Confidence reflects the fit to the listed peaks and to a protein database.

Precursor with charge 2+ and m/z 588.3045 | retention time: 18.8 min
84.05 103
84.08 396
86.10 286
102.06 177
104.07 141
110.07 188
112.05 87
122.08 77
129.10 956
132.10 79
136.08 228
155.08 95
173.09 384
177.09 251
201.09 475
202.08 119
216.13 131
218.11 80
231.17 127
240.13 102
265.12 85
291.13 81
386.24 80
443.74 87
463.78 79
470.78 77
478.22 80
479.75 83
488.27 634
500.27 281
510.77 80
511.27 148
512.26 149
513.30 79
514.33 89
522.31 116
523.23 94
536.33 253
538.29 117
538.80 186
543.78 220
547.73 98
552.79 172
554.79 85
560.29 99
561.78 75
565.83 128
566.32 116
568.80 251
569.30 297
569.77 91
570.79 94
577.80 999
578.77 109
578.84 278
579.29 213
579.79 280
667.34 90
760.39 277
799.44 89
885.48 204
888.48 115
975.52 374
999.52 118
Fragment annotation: 177.09 = y2 +SA, 291.13 = y3 +N, 760.39 = y7, 888.48 = y8 +K, 975.52 = y9 +S, 488.27 = y9^2, 552.79 = y10^2 +E, 201.09 = b2 +AE, 885.48 = b8, 999.52 = b9 +N, 500.27 = b9^2, 543.78 = b10^2 +S, 479.75 = y9-17^2, 173.09 = a2, 579.79 = parent-17^2, 84.05 = immonium E-18, 84.08 = immonium K-17, 86.10 = immonium L/I, 102.06 = immonium E
Suggested sequence: AESKERALNSA, firm
Molecular formula: C47H82N16O19 | Theoretical neutral mass: 1174.5942 Da | Backbone bonds with an ion: 7 of 10 | Protein match: Transforming acidic coiled-coil-containing protein 3 (TACC3, Q9Y6A5) | Residues: 484-494 | Species: Homo sapiens | Precursor neutral mass: 1174.594 Da | Order taken from the database: E5-L8

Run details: The biological material was derived from Homo sapiens. The sample: strain: HMy2.C1R transfected with HLA-B*40:02; material: B lymphoblastoid cells; extract: HLA class I-bound peptides (W6/32 immunoaffinity, acid elution). Digestion: none; peptides measured without protease treatment. The fragmentation method was HCD, and the measurements were made on Q Exactive.